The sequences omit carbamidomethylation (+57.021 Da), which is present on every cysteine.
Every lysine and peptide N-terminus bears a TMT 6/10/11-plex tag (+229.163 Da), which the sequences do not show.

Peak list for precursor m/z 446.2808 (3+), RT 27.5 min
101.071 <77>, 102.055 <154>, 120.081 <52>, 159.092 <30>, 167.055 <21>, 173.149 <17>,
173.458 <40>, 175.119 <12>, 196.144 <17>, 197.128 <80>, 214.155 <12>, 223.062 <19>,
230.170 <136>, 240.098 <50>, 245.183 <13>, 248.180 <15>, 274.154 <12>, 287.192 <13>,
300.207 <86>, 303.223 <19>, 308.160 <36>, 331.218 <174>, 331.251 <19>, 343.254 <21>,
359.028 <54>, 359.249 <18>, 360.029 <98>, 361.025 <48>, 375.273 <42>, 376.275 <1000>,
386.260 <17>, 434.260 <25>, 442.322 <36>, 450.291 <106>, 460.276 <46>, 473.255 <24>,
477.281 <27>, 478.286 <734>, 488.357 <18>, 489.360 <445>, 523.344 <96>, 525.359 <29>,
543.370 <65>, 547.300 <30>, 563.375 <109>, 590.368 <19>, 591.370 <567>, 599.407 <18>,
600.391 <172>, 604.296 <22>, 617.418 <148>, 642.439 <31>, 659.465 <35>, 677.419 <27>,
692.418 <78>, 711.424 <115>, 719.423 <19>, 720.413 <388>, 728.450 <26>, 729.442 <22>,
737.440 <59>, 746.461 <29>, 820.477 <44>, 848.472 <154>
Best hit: TFLEQIK
Conf.: firm, 99%
Formula: C57[13C]8H107N11[15N]2O16 | Precursor mass error: +2.8 ppm | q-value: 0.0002 | Protein: Dynein axonemal heavy chain 17 (DNAH17, Q9UFH2) | Species: Homo sapiens | Neutral mass: 1335.821 Da
What each peak is:
ion	m/z
Imm-Q	101.07
Imm-E	102.06
Imm-F	120.08
tag ion	230.17
y2++	245.18
a1	303.22
b1	331.22
y1-NH3	359.25
y1	376.28
a2	450.29
b2-H2O	460.28
b2	478.29
y2	489.36
a3	563.38
b3	591.37
y3-H2O	599.41
y3-NH3	600.39
y3	617.42
a4	692.42
b4	720.41
y4-H2O	728.45
y4	746.46
a5	820.48
b5	848.47

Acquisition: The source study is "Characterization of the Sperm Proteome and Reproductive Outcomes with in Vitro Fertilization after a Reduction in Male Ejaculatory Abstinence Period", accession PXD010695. The sample under study is from Homo sapiens. Sample details: material: sperm from semen; clinical group: normal. Digestion: trypsin. Instrument used: Orbitrap Fusion. Fragmentation used: HCD.